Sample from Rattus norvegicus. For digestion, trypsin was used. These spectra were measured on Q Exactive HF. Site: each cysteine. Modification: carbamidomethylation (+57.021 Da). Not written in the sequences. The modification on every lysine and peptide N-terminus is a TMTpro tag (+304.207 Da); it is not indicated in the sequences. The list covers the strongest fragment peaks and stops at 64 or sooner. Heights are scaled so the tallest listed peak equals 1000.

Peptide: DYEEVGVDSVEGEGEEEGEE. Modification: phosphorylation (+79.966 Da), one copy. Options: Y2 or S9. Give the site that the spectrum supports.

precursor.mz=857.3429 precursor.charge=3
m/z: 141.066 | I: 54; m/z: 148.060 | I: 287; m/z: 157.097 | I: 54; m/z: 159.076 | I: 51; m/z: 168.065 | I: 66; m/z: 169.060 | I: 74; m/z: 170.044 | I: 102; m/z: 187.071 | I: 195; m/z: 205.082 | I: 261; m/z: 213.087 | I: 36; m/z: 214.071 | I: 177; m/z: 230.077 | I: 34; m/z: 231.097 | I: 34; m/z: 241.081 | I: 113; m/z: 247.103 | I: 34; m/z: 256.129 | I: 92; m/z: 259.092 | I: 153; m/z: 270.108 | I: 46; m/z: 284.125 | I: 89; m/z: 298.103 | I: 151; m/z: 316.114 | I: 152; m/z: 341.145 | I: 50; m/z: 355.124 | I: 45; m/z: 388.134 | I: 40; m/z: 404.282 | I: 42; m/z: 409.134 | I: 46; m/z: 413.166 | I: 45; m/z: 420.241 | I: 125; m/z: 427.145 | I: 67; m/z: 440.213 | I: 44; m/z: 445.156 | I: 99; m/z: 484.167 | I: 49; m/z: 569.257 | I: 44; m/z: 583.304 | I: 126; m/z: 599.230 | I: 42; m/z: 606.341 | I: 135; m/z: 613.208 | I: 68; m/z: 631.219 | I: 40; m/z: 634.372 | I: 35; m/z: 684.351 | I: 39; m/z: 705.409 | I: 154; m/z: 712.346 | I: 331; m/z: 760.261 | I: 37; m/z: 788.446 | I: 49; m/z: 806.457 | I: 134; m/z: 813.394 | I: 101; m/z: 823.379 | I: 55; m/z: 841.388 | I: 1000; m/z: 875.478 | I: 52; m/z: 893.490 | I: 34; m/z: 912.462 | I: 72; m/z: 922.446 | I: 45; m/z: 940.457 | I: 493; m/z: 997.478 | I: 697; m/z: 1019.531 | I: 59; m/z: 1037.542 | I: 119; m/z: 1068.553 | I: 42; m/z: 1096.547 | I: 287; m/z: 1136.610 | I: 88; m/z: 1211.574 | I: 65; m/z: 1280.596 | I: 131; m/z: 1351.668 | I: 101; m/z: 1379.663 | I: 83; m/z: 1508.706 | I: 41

The site of modification is S9; the peptide is DYEEVGVDS(+79.97)VEGEGEEEGEE. Supporting ion data: b4+ at 841.388, b5+ at 940.457 and b6+ at 997.478. Fit: S9, not Y2.

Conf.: 0.98
Assignments:
ion	m/z
y1+	148.06
int VG	157.10
int EG-CO	159.08
int EG-H2O	169.06
int EG	187.07
y2-H2O+	259.09
y3-H2O+	316.11
int EEE	388.13
b1+	420.24
y4-H2O+	445.16
b2+	583.30
a3+	684.35
b3+	712.35
y7-H2O+	760.26
a4+	813.39
b4-H2O+	823.38
b4+	841.39
a5+	912.46
b5-H2O+	922.45
b5+	940.46
b6+	997.48
a7+	1068.55
b7+	1096.55
b8+	1211.57
b9-H3PO4+	1280.60
b10-H3PO4+	1379.66
b11-H3PO4+	1508.71